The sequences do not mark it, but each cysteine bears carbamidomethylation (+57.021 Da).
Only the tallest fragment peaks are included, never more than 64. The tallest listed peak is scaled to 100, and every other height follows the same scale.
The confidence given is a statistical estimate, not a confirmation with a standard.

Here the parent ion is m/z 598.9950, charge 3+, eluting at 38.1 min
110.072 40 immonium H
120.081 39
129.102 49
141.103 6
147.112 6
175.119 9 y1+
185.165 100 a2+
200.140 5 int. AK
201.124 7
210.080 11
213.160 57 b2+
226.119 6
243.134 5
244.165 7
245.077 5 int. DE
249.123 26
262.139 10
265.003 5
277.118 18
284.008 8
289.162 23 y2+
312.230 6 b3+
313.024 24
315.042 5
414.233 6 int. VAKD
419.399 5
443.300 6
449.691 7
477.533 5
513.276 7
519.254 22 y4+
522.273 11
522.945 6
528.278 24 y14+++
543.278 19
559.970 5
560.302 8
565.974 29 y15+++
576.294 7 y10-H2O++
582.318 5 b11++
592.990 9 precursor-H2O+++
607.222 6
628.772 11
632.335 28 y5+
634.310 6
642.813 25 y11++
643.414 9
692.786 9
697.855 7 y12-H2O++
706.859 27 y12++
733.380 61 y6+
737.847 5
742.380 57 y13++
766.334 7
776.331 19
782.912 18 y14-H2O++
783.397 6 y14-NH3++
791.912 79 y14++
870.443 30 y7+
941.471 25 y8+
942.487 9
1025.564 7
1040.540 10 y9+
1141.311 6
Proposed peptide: VIVAKDEVAHTLTENR, almost certain
Modified residues: none; Chemical formula: C77H131N23O26; Calculated monoisotopic mass: 1793.9636 Da; Precursor mass error: -0.2 ppm; Matched intensity: 64%; Source protein: RAC-alpha serine/threonine-protein kinase (AKT1, P31749); Location: 185-200; Neutral mass: 1793.963 Da; Stretches of unproven order: D6-E7, T13-E14

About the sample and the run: The sample comes from Homo sapiens. Fragmentation was done with HCD.